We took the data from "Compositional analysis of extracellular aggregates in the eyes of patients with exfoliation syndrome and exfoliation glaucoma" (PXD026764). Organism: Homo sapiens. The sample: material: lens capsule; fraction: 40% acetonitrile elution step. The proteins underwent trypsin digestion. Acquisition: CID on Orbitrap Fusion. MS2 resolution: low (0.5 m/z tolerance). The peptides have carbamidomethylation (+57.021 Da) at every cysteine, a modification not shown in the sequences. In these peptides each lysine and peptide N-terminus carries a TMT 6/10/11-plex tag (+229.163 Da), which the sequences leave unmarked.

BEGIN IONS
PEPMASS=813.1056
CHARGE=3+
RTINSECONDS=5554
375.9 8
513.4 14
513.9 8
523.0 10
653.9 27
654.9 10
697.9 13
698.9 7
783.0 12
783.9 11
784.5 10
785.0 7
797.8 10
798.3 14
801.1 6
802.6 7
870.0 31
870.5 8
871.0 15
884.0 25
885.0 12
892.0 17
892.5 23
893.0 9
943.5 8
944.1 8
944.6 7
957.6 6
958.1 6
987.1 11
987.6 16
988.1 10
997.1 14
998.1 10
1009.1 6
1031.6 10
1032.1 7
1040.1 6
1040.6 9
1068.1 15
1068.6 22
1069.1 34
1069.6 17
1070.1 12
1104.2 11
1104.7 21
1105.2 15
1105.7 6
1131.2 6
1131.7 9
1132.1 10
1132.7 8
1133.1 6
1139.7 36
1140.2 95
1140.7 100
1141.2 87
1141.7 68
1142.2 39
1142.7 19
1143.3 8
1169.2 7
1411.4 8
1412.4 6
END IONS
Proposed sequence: AYSFWLATIERSEMFK
P(correct): 99%
Modifications: only the fixed ones
Molecular formula: C109[13C]8H175N23[15N]2O29S
Mass error: +1.3 ppm
Bond coverage: 14 of 15
Organism: Homo sapiens
Measured neutral mass: 2436.295 Da
Order not fixed by the main ion series: I9-E10
Interpreted peaks:
375.9 y1
513.4 y6++
523.0 y2
653.9 y3
654.9 y3 isotope
697.9 b4
698.9 b4 isotope
783.0 y4
784.5 b11++
870.0 y5
870.5 y12++
884.0 b5
885.0 b5 isotope
892.5 b13++
944.1 y13++
957.6 b14++
987.6 y14++
997.1 b6
998.1 b6 isotope
1009.1 y6-NH3
1031.6 b15++
1040.1 a7
1068.1 b7
1069.1 y15++
1169.2 b8
1411.4 b10
1412.4 b10 isotope